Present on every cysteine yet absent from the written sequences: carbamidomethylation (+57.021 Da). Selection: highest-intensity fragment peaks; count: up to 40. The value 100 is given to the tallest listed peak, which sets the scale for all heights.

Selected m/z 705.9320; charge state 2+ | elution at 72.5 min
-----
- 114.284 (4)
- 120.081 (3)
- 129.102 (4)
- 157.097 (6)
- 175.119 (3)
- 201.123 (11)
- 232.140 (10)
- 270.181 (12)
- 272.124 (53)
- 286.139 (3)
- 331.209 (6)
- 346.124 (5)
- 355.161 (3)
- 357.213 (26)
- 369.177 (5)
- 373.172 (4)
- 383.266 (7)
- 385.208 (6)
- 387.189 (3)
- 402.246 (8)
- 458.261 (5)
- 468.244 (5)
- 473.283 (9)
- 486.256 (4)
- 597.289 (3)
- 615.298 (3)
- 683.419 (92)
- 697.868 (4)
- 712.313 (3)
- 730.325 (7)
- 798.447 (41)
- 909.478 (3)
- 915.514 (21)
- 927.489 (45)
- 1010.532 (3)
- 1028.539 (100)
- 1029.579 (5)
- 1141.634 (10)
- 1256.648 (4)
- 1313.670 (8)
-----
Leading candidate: GVLILPTLEEAKK - 90%
Mods: none | From protein: Phosphoribosylamine--glycine ligase (purD, A0A414KYW1) | Protein positions: 158-170 | Protein's organism: Bacteroides intestinalis | Measured neutral mass: 1409.849 Da
Peak identities: a2 129.10; b2 157.10; b3 270.18; b4 383.27; y8^2 458.26; y8 915.51
Further peaks fit a co-eluting peptide: VGDITEDPIAAVGR (2+), giving y1 175.12; y2 232.14; b3 272.12; y3 331.21; b4 385.21; y4 402.25; y5 473.28; b5 486.26; b6 615.30; y7 683.42; b7 730.33; y8 798.45; y9 927.49; y10 1028.54; y12 1256.65; y13 1313.67

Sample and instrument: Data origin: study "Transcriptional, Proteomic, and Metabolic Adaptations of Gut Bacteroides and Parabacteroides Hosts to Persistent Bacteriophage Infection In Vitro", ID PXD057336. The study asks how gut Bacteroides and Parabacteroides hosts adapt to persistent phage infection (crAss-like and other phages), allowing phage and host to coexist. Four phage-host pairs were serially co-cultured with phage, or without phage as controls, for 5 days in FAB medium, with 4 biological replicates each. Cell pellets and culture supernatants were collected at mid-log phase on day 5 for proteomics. Protease used: trypsin. The instrument in this experiment was Orbitrap Exploris 480; ions were fragmented by HCD.